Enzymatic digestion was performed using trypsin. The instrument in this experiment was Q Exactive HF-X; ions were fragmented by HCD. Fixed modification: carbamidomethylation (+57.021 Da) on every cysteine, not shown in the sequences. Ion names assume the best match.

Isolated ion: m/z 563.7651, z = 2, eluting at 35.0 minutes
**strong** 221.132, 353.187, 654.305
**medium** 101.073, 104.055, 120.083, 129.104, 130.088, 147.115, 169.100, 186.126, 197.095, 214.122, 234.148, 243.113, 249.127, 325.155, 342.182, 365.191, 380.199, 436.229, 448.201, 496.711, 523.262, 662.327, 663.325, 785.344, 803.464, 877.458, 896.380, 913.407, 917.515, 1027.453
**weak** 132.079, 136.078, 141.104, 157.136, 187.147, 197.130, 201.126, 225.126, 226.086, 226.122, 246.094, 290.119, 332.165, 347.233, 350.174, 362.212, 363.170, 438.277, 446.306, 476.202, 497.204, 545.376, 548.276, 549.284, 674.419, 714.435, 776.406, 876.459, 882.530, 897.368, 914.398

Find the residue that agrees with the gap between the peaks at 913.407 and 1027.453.
The interval measures 114.046 and matches asparagine (N), residue mass 114.043.

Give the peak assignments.
147.115 y1 +K, 234.148 y2 +S, 365.191 y3 +M, 436.229 y4 +A, 523.262 y5 +S, 654.305 y6 +M, 785.344 y7 +M, 913.407 y8 +Q, 1027.453 y9 +N, 214.122 b2 +VN, 342.182 b3 +Q, 129.104 y1-H2O, 130.088 y1-NH3, 896.380 y8-NH3, 448.201 y8-H2O^2, 197.095 b2-NH3, 325.155 b3-NH3, 186.126 a2, 101.073 immonium Q, 104.055 immonium M

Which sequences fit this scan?
1) VNQMMSAMSK | 0.99